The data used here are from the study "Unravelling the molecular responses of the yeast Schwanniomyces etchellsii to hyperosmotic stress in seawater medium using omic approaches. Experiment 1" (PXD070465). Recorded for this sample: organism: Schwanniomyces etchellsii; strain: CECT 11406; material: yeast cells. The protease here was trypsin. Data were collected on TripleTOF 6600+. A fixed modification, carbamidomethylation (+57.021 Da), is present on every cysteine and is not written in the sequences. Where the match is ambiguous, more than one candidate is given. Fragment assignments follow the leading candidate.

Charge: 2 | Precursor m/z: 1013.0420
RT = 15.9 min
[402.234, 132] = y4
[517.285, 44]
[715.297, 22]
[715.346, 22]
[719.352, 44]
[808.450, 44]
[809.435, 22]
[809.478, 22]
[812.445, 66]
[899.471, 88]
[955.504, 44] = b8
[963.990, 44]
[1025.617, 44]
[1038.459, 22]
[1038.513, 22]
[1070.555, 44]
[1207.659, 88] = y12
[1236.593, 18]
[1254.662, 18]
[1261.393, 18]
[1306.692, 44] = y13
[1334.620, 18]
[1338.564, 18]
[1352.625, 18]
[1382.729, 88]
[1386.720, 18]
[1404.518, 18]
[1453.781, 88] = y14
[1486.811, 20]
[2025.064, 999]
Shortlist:
* LSNEKFVHGGNVLIDPSAK (90%)
Modified residues: none; Monoisotopic mass: 2024.0691 Da; Precursor error: +0.2 ppm; Cleavages seen: 5 of 18; Precursor neutral mass: 2024.069 Da